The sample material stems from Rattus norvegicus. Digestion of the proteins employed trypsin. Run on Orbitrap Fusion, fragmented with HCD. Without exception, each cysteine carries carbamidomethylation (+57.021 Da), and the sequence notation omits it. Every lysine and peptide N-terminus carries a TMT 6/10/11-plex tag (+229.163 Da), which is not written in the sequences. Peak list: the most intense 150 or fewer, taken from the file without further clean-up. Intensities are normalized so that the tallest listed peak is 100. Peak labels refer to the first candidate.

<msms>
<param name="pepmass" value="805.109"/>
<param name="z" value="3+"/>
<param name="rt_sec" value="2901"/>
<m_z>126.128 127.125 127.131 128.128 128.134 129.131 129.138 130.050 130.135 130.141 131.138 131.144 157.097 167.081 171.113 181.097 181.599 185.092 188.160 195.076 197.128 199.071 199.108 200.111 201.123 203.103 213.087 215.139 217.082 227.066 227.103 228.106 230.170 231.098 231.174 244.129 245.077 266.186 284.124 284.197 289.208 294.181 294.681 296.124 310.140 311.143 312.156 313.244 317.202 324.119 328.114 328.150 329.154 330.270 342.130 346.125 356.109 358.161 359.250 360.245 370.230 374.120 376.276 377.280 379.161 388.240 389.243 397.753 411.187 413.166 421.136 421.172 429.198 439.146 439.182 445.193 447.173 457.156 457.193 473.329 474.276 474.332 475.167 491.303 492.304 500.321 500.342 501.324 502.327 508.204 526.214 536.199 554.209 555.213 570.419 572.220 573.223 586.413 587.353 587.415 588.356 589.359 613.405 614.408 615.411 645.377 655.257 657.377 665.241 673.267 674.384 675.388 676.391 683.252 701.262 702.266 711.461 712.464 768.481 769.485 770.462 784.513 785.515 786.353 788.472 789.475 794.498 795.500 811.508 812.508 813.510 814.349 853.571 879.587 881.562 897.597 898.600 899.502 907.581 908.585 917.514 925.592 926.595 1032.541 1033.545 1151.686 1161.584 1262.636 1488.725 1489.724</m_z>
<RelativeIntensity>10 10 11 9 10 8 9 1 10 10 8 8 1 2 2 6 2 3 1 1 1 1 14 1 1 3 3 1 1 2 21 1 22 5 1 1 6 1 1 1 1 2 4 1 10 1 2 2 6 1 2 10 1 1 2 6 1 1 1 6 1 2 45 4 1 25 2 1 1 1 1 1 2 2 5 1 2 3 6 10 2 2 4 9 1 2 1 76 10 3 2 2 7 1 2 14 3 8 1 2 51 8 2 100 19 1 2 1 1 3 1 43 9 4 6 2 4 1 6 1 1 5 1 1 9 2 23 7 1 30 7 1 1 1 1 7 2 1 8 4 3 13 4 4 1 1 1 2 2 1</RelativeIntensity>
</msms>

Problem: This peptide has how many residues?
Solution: Residues: 18.

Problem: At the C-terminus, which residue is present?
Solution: K, that is, lysine.

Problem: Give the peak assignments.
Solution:
y1 +K	376.276
y2 +D	491.303
y3 +P	588.356
y3++	294.681
y4 +S	675.388
y5 +I	788.472
y6 +E	917.514
y7 +D	1032.541
y8 +E	1161.584
y9 +T	1262.636
y11 +PE	1488.725
b1 +S	317.202
b2 +A	388.240
b3 +L	501.324
b4 +L	614.408
b5 +P	711.461
b6 +T	812.508
b7 +I	925.592
b9 +PE	1151.686
y1-NH3	359.250
y2-NH3	474.276
y4-H2O	657.377
y5-H2O	770.462
y6-H2O	899.502
b2-H2O	370.230
b6-H2O	794.498
b7-H2O	907.581
a1	289.208
a2	360.245
a3	473.329
a4	586.413
a6	784.513
a7	897.597
int SP-CO	157.097
int SP-H2O	167.081
int PT-CO	171.113
int PT-H2O	181.097
int SP	185.092
int TI-H2O	197.128
int PT	199.108
int IS	201.123
int ET-CO	203.103
int PD	213.087
int TI	215.139
int ED-CO	217.082
int ED-H2O	227.066
int PE	227.103
int ET	231.098
int ED	245.077
int PET-H2O	310.140
int TED-H2O	328.114
int PET	328.150
int TED	346.125
int EDE-H2O	356.109
int DEI	358.161
int EDE	374.120
int DEIS	445.193
int PETE	457.193
int ETED	475.167
int PETED	572.220
int PETEDE	701.262
cleaved tag	230.170
reporter	126.128
reporter	127.125
reporter	127.131
reporter	128.128
reporter	128.134
reporter	129.131
reporter	129.138
reporter	130.135
reporter	130.141
reporter	131.138
reporter	131.144
int PT 13C	200.111
int PE 13C	228.106
cleaved tag 13C	231.174
int PET-H2O 13C	311.143
int PET 13C	329.154
y1 13C	377.280
b2 13C	389.243
a3 13C	474.332
y2 13C	492.304
b3 13C	502.327
int PETED 13C	573.223
a4 13C	587.415
y3 13C	589.359
b4 13C	615.411
y4 13C	676.391
int PETEDE 13C	702.266
b5 13C	712.464
a6 13C	785.515
y5 13C	789.475
b6-H2O 13C	795.500
b6 13C	813.510
a7 13C	898.600
b7-H2O 13C	908.585
b7 13C	926.595
y7 13C	1033.545
y11 13C	1489.724

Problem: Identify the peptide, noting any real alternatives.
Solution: SALLPTIPETEDEISPDK
Estimated probability: 0.99
Next best: -

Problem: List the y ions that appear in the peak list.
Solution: y1, y2, y3, y4, y5, y6, y7, y8, y9 and y11.

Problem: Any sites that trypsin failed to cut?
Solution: No, none.